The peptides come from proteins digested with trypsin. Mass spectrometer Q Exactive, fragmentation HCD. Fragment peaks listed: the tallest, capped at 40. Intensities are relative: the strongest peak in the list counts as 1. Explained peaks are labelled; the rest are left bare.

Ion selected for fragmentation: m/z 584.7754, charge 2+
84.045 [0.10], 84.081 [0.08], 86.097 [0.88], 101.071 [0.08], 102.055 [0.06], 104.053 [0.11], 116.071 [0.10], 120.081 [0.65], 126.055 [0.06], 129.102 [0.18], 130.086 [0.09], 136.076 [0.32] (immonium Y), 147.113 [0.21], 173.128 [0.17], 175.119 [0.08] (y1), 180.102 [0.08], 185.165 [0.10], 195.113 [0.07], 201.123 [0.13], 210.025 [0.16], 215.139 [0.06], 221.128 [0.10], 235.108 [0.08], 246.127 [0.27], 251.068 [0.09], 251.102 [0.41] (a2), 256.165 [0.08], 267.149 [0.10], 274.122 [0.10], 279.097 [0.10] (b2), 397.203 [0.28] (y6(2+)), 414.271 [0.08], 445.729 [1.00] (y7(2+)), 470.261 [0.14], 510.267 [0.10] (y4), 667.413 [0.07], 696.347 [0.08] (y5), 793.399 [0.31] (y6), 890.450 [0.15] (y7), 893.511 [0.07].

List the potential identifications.
DYPPWTAYR (prob. 99%)

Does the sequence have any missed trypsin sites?
No missed sites.